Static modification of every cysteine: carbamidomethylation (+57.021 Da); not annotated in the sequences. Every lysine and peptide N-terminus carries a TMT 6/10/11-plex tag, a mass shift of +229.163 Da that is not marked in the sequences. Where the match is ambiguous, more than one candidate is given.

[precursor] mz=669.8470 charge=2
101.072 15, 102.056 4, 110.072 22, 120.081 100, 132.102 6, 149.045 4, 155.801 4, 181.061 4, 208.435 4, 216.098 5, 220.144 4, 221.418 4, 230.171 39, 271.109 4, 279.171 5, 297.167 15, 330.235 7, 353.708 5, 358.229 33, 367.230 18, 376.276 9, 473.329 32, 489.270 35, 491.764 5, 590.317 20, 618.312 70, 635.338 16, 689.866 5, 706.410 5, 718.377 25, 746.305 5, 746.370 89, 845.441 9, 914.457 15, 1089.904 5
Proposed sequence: QMEQVSQFL
Posterior probability: 99%
Mods: only the fixed ones
Molecular formula: C56[13C]4H96N13[15N]O18S
Bond coverage: 7 of 8
Protein match: Transgelin (tagln, A0A8M9QHD6)
Residues: 94-102
Organism: Danio rerio
Peptide ends: one end was not made by the enzyme
Residues whose order the peaks leave open: S6-Q7
Explained peaks:
ion	m/z
immonium Q	101.072
immonium E	102.056
immonium F	120.081
y1+	132.102
int SQ	216.098
intact tag	230.171
y2+	279.171
a1+	330.235
b1+	358.229
b2+	489.270
a3+	590.317
b3+	618.312
a4+	718.377
b4+	746.370
b5+	845.441
b6-H2O+	914.457

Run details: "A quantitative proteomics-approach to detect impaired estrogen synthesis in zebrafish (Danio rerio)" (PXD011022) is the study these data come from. Sampled organism(s): Danio rerio. Sample conditions: material: testis; time: 21 days exposure. Protease: trypsin. Recorded on Q Exactive.